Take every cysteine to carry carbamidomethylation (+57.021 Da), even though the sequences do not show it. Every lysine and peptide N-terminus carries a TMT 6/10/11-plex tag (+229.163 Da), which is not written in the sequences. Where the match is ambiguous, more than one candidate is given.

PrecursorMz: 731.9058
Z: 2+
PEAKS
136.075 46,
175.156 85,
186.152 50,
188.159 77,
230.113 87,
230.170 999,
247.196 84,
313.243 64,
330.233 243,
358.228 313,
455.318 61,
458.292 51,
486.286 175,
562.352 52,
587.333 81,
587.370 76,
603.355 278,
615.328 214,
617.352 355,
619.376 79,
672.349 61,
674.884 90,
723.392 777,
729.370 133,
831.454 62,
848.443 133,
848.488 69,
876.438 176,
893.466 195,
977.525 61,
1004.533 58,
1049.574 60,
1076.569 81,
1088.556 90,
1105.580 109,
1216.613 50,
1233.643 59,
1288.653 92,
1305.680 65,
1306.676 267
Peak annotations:
230.113 y2 +PN
587.370 y3 +K
848.488 y6 +GGF
977.525 y7 +E
1105.580 y8 +Q
358.228 b1 +Q
486.286 b2 +Q
615.328 b3 +E
672.349 b4 +G
729.370 b5 +G
876.438 b6 +F
617.352 b7^2 +K
831.454 y6-17
1088.556 y8-17
330.233 a1
458.292 a2
587.333 a3
848.443 a6
723.392 p-17^2
455.318 internal-KP
562.352 internal-GFK
619.376 internal-GGFK
230.170 whole tag
Interpretation: QQEGGFKPN
Estimated confidence: secure, 99%
PTMs: only the fixed ones | Theoretical neutral mass: 1461.7982 Da | Mass error: -0.8 ppm | Matched intensity: 72% | Bonds covered: 7 of 8 | Source protein: Paraspeckle component 1 (Pspc1, Q8R326) | Position in protein: 374-382 | Species: Mus musculus | Cleavage: one end was not made by the enzyme | Residues the ladder does not order: P8-N9

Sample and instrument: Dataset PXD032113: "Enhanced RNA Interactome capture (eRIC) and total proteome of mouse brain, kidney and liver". Sample organism: Mus musculus. Experimental condition: strain: C57BL/6J; genotype: wild type. Proteins were cut into peptides with trypsin. Acquisition instrument: Orbitrap Fusion Lumos.